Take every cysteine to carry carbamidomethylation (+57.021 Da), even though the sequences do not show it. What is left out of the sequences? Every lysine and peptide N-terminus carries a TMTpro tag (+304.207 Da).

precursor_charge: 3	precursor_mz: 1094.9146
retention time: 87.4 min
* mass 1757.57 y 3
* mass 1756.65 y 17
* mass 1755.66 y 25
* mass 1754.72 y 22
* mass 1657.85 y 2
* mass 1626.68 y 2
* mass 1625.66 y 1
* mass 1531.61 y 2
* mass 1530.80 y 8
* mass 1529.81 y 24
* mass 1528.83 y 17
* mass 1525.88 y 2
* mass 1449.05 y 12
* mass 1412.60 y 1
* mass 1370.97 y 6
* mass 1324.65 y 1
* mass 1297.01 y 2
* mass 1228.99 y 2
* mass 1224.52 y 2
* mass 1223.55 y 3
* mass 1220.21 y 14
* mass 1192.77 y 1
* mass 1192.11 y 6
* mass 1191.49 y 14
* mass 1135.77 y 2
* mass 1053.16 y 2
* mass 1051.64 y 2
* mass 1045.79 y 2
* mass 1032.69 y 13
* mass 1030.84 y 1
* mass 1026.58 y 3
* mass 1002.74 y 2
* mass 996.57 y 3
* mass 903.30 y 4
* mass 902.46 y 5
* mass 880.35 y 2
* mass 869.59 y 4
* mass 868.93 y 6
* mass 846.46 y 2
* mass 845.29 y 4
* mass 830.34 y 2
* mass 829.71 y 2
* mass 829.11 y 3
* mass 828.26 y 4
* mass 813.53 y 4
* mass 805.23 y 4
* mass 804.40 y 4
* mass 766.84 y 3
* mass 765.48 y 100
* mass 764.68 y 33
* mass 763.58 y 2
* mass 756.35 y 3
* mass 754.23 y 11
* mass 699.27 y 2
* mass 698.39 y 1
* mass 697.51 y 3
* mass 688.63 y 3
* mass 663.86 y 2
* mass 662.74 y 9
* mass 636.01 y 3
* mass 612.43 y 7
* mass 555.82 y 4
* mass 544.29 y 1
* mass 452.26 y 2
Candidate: FSCEPAGGLTSLTEPPKGPGFGVQAGL
Conf.: almost certain, 99%
Elemental formula: C135[13C]14H234N32[15N]4O44S
Theoretical neutral mass: 3281.7251 Da
Share of listed intensity explained: 35%
Backbone bonds with an ion: 9 of 26
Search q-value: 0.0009
Protein: NADH dehydrogenase [ubiquinone] flavoprotein 2, mitochondrial (NDUFV2, P19404)
Protein positions: 223-249
Organism: Homo sapiens
Order taken from the database: F1-C3, P5-L9, S11-L12, P15-K17, P19-L27
Assigned peaks:
* mass 1757.57 y 3 id ?
* mass 1756.65 y 17 id ?
* mass 1755.66 y 25 id b14 13C
* mass 1754.72 y 22 id b14
* mass 1657.85 y 2 id y14
* mass 1626.68 y 2 id ?
* mass 1625.66 y 1 id b13
* mass 1531.61 y 2 id ?
* mass 1530.80 y 8 id ?
* mass 1529.81 y 24 id ?
* mass 1528.83 y 17 id y13
* mass 1525.88 y 2 id ?
* mass 1449.05 y 12 id ?
* mass 1412.60 y 1 id ?
* mass 1370.97 y 6 id ?
* mass 1324.65 y 1 id ?
* mass 1297.01 y 2 id ?
* mass 1228.99 y 2 id ?
* mass 1224.52 y 2 id b9 13C
* mass 1223.55 y 3 id b9
* mass 1220.21 y 14 id ?
* mass 1192.77 y 1 id ?
* mass 1192.11 y 6 id ?
* mass 1191.49 y 14 id b17++
* mass 1135.77 y 2 id ?
* mass 1053.16 y 2 id ?
* mass 1051.64 y 2 id ?
* mass 1045.79 y 2 id ?
* mass 1032.69 y 13 id ?
* mass 1030.84 y 1 id ?
* mass 1026.58 y 3 id ?
* mass 1002.74 y 2 id ?
* mass 996.57 y 3 id ?
* mass 903.30 y 4 id ?
* mass 902.46 y 5 id y10
* mass 880.35 y 2 id y15++
* mass 869.59 y 4 id ?
* mass 868.93 y 6 id b14-H2O++
* mass 846.46 y 2 id y9 13C
* mass 845.29 y 4 id y9
* mass 830.34 y 2 id ?
* mass 829.71 y 2 id ?
* mass 829.11 y 3 id ?
* mass 828.26 y 4 id b4
* mass 813.53 y 4 id b13++
* mass 805.23 y 4 id ?
* mass 804.40 y 4 id b13-H2O++
* mass 766.84 y 3 id ?
* mass 765.48 y 100 id ?
* mass 764.68 y 33 id y13++
* mass 763.58 y 2 id ?
* mass 756.35 y 3 id ?
* mass 754.23 y 11 id ?
* mass 699.27 y 2 id b3
* mass 698.39 y 1 id ?
* mass 697.51 y 3 id ?
* mass 688.63 y 3 id ?
* mass 663.86 y 2 id ?
* mass 662.74 y 9 id b10++
* mass 636.01 y 3 id ?
* mass 612.43 y 7 id ?
* mass 555.82 y 4 id ?
* mass 544.29 y 1 id ?
* mass 452.26 y 2 id ?

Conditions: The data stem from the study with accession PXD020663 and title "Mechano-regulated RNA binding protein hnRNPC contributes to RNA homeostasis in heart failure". The sample was prepared from Homo sapiens. FASP tryptic digestion, TMTpro 16-plex or TMT 10-plex labelling, basic reversed-phase prefractionation into 10 concatenated fractions, nanoLC on C18 Orbitrap Fusion Lumos, data-dependent SPS-MS3 reporter quantitation. Digestion was done with trypsin. Acquired on Orbitrap Fusion Lumos with CID. The fragment scans are low resolution (about ±0.5 m/z).